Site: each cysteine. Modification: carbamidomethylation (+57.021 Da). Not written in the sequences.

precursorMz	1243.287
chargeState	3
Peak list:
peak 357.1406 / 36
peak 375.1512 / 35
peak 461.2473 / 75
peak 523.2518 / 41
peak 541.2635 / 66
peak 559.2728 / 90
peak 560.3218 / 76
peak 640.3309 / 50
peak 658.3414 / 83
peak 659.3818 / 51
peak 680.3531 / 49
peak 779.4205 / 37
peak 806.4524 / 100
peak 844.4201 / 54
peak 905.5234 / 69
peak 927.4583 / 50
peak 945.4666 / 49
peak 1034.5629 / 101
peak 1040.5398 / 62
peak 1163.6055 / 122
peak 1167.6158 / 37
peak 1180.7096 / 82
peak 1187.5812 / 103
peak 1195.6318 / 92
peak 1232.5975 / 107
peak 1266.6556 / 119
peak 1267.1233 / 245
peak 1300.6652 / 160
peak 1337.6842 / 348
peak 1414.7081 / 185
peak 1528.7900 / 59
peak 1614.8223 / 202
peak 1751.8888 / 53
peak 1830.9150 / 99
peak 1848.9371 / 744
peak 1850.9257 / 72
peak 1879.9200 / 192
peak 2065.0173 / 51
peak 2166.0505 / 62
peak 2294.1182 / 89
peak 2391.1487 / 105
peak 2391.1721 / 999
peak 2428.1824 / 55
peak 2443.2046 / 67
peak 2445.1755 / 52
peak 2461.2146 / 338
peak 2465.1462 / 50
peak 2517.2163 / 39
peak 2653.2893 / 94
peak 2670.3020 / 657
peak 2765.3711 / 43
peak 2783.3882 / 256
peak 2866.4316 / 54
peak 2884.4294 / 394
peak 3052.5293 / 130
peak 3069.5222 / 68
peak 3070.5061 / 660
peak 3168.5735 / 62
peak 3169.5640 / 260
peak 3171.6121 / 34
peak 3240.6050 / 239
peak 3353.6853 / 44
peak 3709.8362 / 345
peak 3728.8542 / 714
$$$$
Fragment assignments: b4-H2O+ at 357.1406, b4+ at 375.1512, y4+ at 461.2473, b6-H2O+ at 541.2635, b6+ at 559.2728, y5+ at 560.3218, b7-H2O+ at 640.3309, b7+ at 658.3414, y6+ at 659.3818, y7+ at 806.4524, b8+ at 844.4201, y8+ at 905.5234, b9-H2O+ at 927.4583, b9+ at 945.4666, y9+ at 1034.5629, b10-H2O+ at 1040.5398, y10+ at 1163.6055, y22-NH3++ at 1187.5812, b12+ at 1266.6556, y24++ at 1267.1233, y11+ at 1300.6652, b13+ at 1337.6842, y12+ at 1414.7081, y14+ at 1614.8223, y15+ at 1751.8888, y16-H2O+ at 1830.9150, y16+ at 1848.9371, b19+ at 1879.9200, y18+ at 2065.0173, y19+ at 2166.0505, y21+ at 2294.1182, y22+ at 2391.1721, b24+ at 2428.1824, y23-NH3+ at 2445.1755, y25-NH3+ at 2653.2893, y25+ at 2670.3020, y26-H2O+ at 2765.3711, y26+ at 2783.3882, y27-H2O+ at 2866.4316, y27+ at 2884.4294, y28-H2O+ at 3052.5293, y28+ at 3070.5061, y29+ at 3169.5640, y30+ at 3240.6050, y31+ at 3353.6853
ID: GSTELAVWTLHAAPGATSEPHSLNHEEVFVVQTGR (0.99)
Modified residues: none
Calculated monoisotopic mass: 3726.8390 Da
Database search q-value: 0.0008
Protein match: Cupin domain protein (SRIMR7_40195, A0ABY3ZIZ9)
Location: 28-62
Neutral mass: 3726.839 Da

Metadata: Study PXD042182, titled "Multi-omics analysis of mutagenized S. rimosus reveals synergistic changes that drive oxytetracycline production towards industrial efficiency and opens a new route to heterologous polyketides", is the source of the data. The origin of the sample is Streptomyces rimosus subsp. rimosus. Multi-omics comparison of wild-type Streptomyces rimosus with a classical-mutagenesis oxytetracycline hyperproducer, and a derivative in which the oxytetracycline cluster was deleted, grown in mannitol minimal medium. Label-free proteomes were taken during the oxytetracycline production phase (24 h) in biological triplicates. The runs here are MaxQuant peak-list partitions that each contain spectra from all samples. Sample conditions: material: cells. Cleaved with trypsin. The instrument in this experiment was Q Exactive HF. Multiply charged fragments may be listed at their singly charged m/z, since the data were charge-deconvoluted.